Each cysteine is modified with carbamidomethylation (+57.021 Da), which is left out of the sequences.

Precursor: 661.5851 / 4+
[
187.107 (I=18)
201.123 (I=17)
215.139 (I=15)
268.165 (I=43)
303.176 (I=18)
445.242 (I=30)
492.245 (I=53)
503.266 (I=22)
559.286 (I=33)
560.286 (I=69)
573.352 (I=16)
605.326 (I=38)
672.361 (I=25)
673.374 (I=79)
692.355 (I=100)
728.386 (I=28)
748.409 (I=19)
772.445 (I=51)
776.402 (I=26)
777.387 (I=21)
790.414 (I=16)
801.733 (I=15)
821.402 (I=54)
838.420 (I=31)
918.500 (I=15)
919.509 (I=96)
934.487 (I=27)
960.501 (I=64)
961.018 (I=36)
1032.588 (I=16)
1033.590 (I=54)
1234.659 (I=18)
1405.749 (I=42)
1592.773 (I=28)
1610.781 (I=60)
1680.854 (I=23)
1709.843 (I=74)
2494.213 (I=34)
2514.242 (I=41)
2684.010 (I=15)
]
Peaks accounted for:
492.245 y4
605.326 y5
692.355 y6
821.402 y7
934.487 y8
960.501 y18 2+
777.387 b14 2+
1610.781 b15
1709.843 b16
1592.773 b15-H2O
Proposed peptide: LQTDEHGLSDRVTTGVLESLETSR (good)
PTMs: none
Matched intensity: 35%
Bond coverage: 8 of 23
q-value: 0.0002
Taxon: Candida albicans
Observed mass: 2642.311 Da
Order not shown by the fragments: L1-H6, G7-T14, E21-R24

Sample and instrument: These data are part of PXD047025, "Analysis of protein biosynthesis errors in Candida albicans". Sample: Candida albicans. Sample conditions: strain: T0; genotype: wild type; material: cells; medium: YPD; time: exponential phase (OD 1.0-1.5). Cleavage enzyme: trypsin. Instrument used: Q Exactive.